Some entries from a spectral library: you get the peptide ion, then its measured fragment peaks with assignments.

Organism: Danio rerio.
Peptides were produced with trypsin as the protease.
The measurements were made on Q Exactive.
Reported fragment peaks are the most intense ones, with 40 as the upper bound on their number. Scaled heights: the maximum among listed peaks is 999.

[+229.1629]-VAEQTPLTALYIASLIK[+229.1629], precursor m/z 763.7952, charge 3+
136.076	180	immonium Y
173.092	36	int(TA)
183.150	66	int(PL-CO)
211.144	47	int(PL)
230.170	176	cleaved tag
249.160	98	int(LY-CO)
277.155	44	int(LY)
294.181	493	int(TPL-H2O)
312.192	70	int(TPL)
329.239	40	b1
365.219	51	?
370.712	48	?
376.276	416	y1
379.716	59	?
395.229	47	?
400.276	71	b2
419.236	53	?
484.785	22	?
489.360	622	y2
517.299	113	?
526.303	174	?
529.319	131	b3
535.307	81	?
561.822	185	?
602.445	141	y3
657.378	277	b4
689.477	241	y4
714.399	49	?
730.430	53	a5
740.415	146	b5-H2O
758.425	999	b5
760.514	204	y5
873.599	78	y6
968.562	76	b7
1051.601	42	b8-H2O
1052.604	44	b8-H2O isotope
1069.609	59	b8
1122.634	45	b9-H2O
1140.648	124	b9
1253.737	61	b10
ID confidence: 0.99

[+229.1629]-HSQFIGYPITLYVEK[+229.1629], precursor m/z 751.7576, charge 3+
120.081	471	immonium F
136.076	721	immonium Y
175.119	145	?
183.149	215	int(PI-CO)
211.145	137	int(PI)
211.696	137	?
230.170	999	cleaved tag
312.192	175	int(PIT)
376.276	774	y1
450.252	223	b6++
487.310	148	y2-H2O
505.317	485	y2
508.288	147	?
582.320	271	b3
604.387	448	y3
729.392	183	b4
767.450	195	y4
861.778	158	?
899.495	496	b6
1062.562	169	b7
ID confidence: 0.99

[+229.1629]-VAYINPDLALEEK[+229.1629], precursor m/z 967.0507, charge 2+
230.170	999	cleaved tag
301.244	311	a1
329.239	403	b1
376.276	547	y1
400.276	571	b2
505.321	136	y2
535.344	355	a3
563.340	686	b3
634.362	141	y3
676.426	185	b4
790.466	118	b5
931.565	159	y6
1143.650	183	y8
1231.431	138	?
ID confidence: 0.99